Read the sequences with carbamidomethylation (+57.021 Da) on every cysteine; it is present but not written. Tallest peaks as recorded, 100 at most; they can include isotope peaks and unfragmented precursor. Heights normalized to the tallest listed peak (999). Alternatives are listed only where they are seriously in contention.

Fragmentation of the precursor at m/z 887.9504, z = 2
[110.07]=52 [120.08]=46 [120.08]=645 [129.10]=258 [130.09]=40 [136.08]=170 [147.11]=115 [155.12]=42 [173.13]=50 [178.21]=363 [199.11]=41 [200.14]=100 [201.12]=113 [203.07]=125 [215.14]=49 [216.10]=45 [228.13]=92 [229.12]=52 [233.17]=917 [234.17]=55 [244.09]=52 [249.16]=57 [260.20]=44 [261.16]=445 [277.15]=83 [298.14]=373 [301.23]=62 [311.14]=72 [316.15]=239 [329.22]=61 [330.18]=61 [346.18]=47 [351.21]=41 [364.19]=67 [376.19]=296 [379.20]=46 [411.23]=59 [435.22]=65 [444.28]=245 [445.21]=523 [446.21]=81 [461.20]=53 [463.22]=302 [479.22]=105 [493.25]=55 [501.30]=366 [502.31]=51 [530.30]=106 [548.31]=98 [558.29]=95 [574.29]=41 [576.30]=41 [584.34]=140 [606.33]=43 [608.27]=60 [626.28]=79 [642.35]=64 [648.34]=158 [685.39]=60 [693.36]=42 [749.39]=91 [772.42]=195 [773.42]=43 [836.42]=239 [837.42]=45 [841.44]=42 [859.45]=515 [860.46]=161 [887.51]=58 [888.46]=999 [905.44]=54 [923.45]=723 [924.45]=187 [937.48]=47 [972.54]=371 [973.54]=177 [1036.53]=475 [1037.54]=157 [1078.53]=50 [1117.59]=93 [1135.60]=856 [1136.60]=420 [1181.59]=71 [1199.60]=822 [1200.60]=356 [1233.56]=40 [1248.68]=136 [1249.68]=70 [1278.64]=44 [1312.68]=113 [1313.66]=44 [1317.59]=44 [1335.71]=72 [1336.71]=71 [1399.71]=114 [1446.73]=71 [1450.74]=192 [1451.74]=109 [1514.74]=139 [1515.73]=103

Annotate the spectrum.
147.11 → y1 +K
260.20 → y2 +I
444.28 → y4 +PS
501.30 → y5 +G
648.34 → y6 +M(ox)
749.39 → y7 +T
836.42 → y8 +S
923.45 → y9 +S
1036.53 → y10 +I
1199.60 → y11 +Y
1312.68 → y12 +I
1399.71 → y13 +S
1514.74 → y14 +D
261.16 → b2 +FI
376.19 → b3 +D
463.22 → b4 +S
576.30 → b5 +I
129.10 → y1-H2O
130.09 → y1-NH3
329.22 → y3-H2O
584.34 → y6-CH4SO
685.39 → y7-CH4SO
772.42 → y8-CH4SO
859.45 → y9-CH4SO
905.44 → y9-H2O
972.54 → y10-CH4SO
1135.60 → y11-CH4SO
1181.59 → y11-H2O
1248.68 → y12-CH4SO
1335.71 → y13-CH4SO
1450.74 → y14-CH4SO
445.21 → b4-H2O
558.29 → b5-H2O
233.17 → a2
435.22 → a4
548.31 → a5
173.13 → internal SI-CO
201.12 → internal SI
203.07 → internal DS
229.12 → internal ID
249.16 → internal IY-CO
277.15 → internal IY
298.14 → internal IDS-H2O
316.15 → internal IDS
346.18 → internal SIY-H2O
364.19 → internal SIY
479.22 → internal DSIY
120.08 → imm F
136.08 → imm Y
234.17 → a2+i
446.21 → b4-H2O+i
502.31 → y5+i
773.42 → y8-CH4SO+i
837.42 → y8+i
860.46 → y9-CH4SO+i
924.45 → y9+i
973.54 → y10-CH4SO+i
1037.54 → y10+i
1136.60 → y11-CH4SO+i
1200.60 → y11+i
1249.68 → y12-CH4SO+i
1313.66 → y12+i
1336.71 → y13-CH4SO+i
1451.74 → y14-CH4SO+i
1515.73 → y14+i

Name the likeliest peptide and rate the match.
FIDSIYISSTM(ox)GPSIK
Est. probability: 99%

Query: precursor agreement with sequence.
The m/z should be 887.9502 in theory, so the error is +0.2 ppm.

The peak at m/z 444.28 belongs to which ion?
The m/z 444.28 peak is y4, meaning the last 4 residues (PSIK), charge 1+.